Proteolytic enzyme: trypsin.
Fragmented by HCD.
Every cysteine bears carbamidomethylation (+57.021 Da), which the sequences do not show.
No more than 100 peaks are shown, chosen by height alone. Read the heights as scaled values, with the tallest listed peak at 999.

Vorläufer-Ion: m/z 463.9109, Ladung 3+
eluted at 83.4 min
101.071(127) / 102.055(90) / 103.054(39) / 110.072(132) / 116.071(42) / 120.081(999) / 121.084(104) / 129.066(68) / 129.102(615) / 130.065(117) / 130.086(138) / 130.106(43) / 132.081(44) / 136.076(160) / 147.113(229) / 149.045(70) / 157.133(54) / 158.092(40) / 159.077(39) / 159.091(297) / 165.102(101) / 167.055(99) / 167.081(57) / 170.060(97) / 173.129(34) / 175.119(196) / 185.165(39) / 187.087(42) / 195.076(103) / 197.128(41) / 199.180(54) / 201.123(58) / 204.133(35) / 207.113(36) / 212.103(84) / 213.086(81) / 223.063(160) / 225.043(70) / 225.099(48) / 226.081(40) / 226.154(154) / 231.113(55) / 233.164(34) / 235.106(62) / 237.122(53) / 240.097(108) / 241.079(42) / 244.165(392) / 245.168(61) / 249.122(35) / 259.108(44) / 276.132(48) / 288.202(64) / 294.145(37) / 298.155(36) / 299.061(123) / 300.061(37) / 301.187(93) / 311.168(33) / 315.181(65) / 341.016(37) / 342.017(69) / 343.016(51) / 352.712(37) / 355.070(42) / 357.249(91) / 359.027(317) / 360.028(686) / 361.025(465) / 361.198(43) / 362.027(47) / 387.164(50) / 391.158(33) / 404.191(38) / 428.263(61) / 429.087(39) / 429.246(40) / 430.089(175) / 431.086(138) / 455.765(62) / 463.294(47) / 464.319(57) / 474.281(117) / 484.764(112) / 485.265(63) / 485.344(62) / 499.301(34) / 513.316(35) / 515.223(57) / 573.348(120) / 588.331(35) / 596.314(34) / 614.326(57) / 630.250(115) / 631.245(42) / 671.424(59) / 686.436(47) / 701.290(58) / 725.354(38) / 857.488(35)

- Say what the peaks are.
  m/z 147.113: y1 +K
m/z 244.165: y2 +P
m/z 357.249: y3 +L
m/z 485.344: y4 +K
m/z 671.424: y5 +W
m/z 857.488: y7 +DA
m/z 429.246: y7++
m/z 129.102: y1-H2O
m/z 130.086: y1-NH3
m/z 226.154: y2-H2O
m/z 484.764: y8-NH3++
m/z 240.097: b2-H2O
m/z 241.079: b2-NH3
m/z 387.164: b3-H2O
m/z 515.223: b4-H2O
m/z 630.250: b5-H2O
m/z 701.290: b6-H2O
m/z 101.071: a1
m/z 391.158: FQD internal
m/z 428.263: WKL internal
m/z 499.301: AWKL internal
m/z 102.055: E immonium
m/z 120.081: F immonium
m/z 159.091: W immonium
m/z 121.084: F immonium 13C
m/z 130.106: y1-H2O 13C
m/z 245.168: y2 13C
m/z 485.265: y8-NH3++ 13C

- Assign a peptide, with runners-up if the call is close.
    QEFQDAWKLPK, 99%

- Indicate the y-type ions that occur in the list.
  y1, y2, y3, y4, y5 and y7.

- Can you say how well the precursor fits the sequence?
  Against the calculated m/z of 463.9102, the error is +1.5 ppm.